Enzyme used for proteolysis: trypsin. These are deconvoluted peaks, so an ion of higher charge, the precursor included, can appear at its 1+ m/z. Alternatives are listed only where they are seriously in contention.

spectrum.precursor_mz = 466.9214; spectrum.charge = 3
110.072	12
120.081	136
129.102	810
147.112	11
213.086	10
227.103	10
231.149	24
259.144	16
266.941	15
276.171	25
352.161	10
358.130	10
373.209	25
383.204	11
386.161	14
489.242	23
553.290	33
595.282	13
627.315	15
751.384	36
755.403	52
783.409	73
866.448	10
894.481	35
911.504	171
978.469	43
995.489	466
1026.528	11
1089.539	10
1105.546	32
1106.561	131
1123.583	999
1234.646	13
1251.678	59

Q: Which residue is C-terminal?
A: Lysine, written K.

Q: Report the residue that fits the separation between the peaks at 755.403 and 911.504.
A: The separation is 156.101, consistent with arginine (R) at residue mass 156.101.

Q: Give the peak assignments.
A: y1 +K at 147.112, y3 +PE at 373.209, y6 +PER at 755.403, y7 +R at 911.504, y10 +KPD at 1251.678, b2 +FK at 276.171, y1-H2O at 129.102, y7-NH3 at 894.481, b2-NH3 at 259.144, b5-NH3 at 627.315, b9-NH3 at 1106.561, b9-H2O++ at 553.290, PD internal at 213.086, PE internal at 227.103, RPE internal at 383.204, PDRPE internal at 595.282, PDRPER internal at 751.384, immonium F at 120.081

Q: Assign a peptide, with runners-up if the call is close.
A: {"FKPDRPERPEK": "confident, 99%"}